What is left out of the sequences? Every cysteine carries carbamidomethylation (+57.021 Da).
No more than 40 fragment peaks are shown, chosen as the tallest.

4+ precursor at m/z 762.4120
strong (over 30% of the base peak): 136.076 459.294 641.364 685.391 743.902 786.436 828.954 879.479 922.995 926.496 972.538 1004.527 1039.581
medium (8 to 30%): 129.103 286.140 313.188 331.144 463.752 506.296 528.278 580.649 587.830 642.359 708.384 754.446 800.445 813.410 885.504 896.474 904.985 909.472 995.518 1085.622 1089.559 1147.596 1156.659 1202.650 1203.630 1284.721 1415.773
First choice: IKDNGIIGDIYSTGLAMQALSVTPEPSKK
ID confidence: 0.99
Mods: none
Formula: C134H224N34O44S
Precursor error: +4.3 ppm
Backbone bonds with an ion: 19 of 28
Observed mass: 3045.619 Da
Residues whose order the peaks leave open: I1-G5, G8-D9, P24-E25, P26-K29
Ions assigned: y1-H2O 129.103, imm. Y 136.076, internal-IGD 286.140, internal-QAL 313.188, internal-AMQ 331.144, y4 459.294, b9++ 463.752, b5 528.278, b6 641.364, y6 685.391, y13++ 708.384, y14++ 743.902, b7 754.446, y7 786.436, y15++ 800.445, y16++ 828.954, y17++ 879.479, y8 885.504, b9-NH3 909.472, y18++ 922.995, b9 926.496, y9 972.538, y19-H2O++ 995.518, y19++ 1004.527, b10 1039.581, y10 1085.622, y11 1156.659, b11 1202.650, y23++ 1203.630, y12 1284.721, y13 1415.773

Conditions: The specimen is from Homo sapiens. Digestion enzyme: trypsin. Fragmentation by HCD.